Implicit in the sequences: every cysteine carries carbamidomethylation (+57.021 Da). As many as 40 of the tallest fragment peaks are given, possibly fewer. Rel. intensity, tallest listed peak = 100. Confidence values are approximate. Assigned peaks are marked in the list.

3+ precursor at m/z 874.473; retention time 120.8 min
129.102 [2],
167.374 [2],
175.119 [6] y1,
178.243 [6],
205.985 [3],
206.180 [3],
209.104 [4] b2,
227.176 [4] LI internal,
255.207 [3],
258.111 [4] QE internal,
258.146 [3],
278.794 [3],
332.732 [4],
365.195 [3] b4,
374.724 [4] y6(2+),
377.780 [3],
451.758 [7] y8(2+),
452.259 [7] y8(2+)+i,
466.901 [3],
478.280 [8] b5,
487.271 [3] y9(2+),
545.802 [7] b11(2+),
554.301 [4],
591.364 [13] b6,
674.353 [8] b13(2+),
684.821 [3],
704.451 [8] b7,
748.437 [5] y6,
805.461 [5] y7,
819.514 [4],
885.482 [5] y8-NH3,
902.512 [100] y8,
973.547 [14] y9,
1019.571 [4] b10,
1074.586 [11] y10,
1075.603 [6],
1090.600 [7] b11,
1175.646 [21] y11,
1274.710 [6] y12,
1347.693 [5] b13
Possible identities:
- AHGVLIINSNAQEVTTAPGPSLIYR [confident]
PTMs: none | Monoisotopic mass: 2620.3973 Da | Intensity explained: 84% | Backbone bonds with an ion: 15 of 24 | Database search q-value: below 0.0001 | Protein match: P-type domain-containing protein (aagr-2, Q21750) | Position in protein: 235-259 | Organism: Caenorhabditis elegans | Stretches of unproven order: A1-H2, G3-V4, N8-N10, Q12-E13, P20-Y24

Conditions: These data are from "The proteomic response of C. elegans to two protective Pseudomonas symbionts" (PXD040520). This one is from Caenorhabditis elegans. Sample details: material: whole body; genotype: wild type; treatment: Pseudomonas lurida MYb11; time: 12 h post L4 (young adult); medium: peptone-free medium plates. Protein digestion was performed with trypsin. Instrument = Orbitrap Fusion Lumos; fragmentation = HCD.